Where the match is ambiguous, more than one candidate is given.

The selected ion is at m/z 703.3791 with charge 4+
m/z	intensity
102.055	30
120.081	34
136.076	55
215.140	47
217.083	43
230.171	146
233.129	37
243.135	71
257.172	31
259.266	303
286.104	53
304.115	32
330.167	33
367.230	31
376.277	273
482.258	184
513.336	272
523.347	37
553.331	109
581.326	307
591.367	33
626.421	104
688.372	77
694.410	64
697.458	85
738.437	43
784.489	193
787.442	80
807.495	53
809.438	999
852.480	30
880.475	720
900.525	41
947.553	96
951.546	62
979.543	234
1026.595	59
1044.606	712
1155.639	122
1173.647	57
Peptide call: [TMT6plex]-HDVIDAVLESSELEPYSALHK[TMT6plex] 0.99
Precursor error: -1.1 ppm; Share of listed intensity explained: 88%; Bonds covered: 15 of 20; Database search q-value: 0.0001; Protein: Glycine--tRNA ligase beta subunit (glyS, P54381); Position in protein: 534-554; Species: Bacillus subtilis; Measured neutral mass: 2809.487 Da; Order not shown by the fragments: L8-L13
What each peak is:
102.055	30	imm(E)
120.081	34	unassigned
136.076	55	imm(Y)
215.140	47	int. LE-CO
217.083	43	int. ES
230.171	146	whole tag
233.129	37	unassigned
243.135	71	int. LE
257.172	31	y2++
259.266	303	unassigned
286.104	53	int. ESS-H2O
304.115	32	int. ESS
330.167	33	int. LES
367.230	31	b1+
376.277	273	y1+
482.258	184	b2+
513.336	272	y2+
523.347	37	unassigned
553.331	109	a3+
581.326	307	b3+
591.367	33	unassigned
626.421	104	y3+
688.372	77	unassigned
694.410	64	b4+
697.458	85	y4+
738.437	43	unassigned
784.489	193	y5+
787.442	80	unassigned
807.495	53	unassigned
809.438	999	b5+
852.480	30	a6+
880.475	720	b6+
900.525	41	unassigned
947.553	96	y6+
951.546	62	a7+
979.543	234	b7+
1026.595	59	y7-H2O+
1044.606	712	y7+
1155.639	122	y8-H2O+
1173.647	57	y8+

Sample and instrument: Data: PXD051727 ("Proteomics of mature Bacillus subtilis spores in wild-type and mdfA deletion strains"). The origin of the sample is Bacillus subtilis PY79. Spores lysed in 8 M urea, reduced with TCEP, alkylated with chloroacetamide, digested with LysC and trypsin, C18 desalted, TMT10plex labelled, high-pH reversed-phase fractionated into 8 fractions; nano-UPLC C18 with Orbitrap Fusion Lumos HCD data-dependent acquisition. The sample: strain: PY79; material: mature spores; extract: high pH reversed-phase peptide fraction; fraction: 3. Proteolysis was carried out with trypsin.